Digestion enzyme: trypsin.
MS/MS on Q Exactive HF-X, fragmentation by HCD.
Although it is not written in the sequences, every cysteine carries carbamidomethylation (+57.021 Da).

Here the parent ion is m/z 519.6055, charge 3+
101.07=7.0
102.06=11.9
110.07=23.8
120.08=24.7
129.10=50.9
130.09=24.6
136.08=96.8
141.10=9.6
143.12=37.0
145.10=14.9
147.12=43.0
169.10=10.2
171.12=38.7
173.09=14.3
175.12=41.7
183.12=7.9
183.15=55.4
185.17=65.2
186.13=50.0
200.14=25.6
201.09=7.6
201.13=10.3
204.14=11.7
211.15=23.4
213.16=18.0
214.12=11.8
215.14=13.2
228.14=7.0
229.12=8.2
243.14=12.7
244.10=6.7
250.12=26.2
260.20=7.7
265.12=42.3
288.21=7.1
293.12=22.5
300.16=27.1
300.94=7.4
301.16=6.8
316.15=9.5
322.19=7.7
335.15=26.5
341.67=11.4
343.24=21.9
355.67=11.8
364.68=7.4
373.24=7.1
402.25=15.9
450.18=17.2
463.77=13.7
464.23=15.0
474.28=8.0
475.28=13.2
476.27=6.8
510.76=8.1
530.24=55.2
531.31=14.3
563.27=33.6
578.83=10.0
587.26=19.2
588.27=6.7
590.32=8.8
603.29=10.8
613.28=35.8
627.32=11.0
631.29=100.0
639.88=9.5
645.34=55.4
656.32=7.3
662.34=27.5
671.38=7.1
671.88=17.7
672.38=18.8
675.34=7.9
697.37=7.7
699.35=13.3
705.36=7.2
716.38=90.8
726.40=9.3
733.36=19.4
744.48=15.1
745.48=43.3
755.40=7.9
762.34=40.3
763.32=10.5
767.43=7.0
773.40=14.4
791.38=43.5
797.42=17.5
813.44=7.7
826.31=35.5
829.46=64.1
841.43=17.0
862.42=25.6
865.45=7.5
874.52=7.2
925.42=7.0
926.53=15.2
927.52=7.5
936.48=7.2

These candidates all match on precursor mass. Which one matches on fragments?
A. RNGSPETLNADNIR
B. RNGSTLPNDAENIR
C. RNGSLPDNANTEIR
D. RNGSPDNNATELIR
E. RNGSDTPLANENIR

RNGSDTPLANENIR, choice E. Totals of matched b and y ions: 4 for A, 5 for B, 3 for C, 3 for D and 10 for E.

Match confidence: 0.99
Annotated peaks: 175.12: y1 | 288.21: y2 | 402.25: y3 | 645.34: y5 | 716.38: y6 | 829.46: y7 | 463.77: y8(2+) | 530.24: b5 | 631.29: b6 | 316.15: b6(2+) | 364.68: b7(2+) | 841.43: b8 | 627.32: y5-H2O | 699.35: y6-NH3 | 613.28: b6-H2O | 355.67: b7-H2O(2+) | 603.29: a6 | 102.06: imm E